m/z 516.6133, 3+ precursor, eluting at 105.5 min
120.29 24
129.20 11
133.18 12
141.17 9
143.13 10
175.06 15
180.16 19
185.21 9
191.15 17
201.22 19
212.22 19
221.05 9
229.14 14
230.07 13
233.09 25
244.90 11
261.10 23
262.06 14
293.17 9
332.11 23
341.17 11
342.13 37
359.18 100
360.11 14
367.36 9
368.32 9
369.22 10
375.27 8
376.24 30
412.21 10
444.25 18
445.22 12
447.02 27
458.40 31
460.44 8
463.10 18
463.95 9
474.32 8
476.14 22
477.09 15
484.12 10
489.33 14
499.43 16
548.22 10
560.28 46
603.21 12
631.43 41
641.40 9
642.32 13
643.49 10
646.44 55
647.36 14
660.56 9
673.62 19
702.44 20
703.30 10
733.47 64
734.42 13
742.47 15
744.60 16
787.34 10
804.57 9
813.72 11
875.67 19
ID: IDFLALAASMGVPSR, probability 0.99
Mods: none | Formula: C69H114N18O20S | Precursor error: +0.2 ppm | Share of listed intensity explained: 45% | Bonds covered: 11 of 14 | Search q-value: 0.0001 | Residues the ladder does not order: I1-D2, M10-G11, P13-S14
Assignments: imm F = 120.29 | y1 = 175.06 | a2 = 201.22 | b2 = 229.14 | y3 = 359.18 | y3 isotope = 360.11 | y7 2+ = 367.36 | b3 = 376.24 | y4 = 458.40 | b4 = 489.33 | b5 = 560.28 | y6 = 646.44 | y6 isotope = 647.36 | y13 2+ = 660.56 | b6 = 673.62 | y7 = 733.47 | y7 isotope = 734.42 | b7 = 744.60 | y8 = 804.57 | y9 = 875.67

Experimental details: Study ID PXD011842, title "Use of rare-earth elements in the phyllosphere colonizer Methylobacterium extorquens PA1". Species of origin: Methylorubrum extorquens PA1. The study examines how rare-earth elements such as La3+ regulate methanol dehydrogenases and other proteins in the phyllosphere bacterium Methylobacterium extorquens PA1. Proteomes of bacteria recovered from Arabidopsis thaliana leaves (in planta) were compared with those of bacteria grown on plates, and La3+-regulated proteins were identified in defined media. Experimental condition: strain: PA1; material: bacterial cells. Proteolysis: trypsin. Mass spectrometer: Orbitrap Fusion. Fragmentation method: HCD. Expect fragment mass errors of up to 0.5 m/z.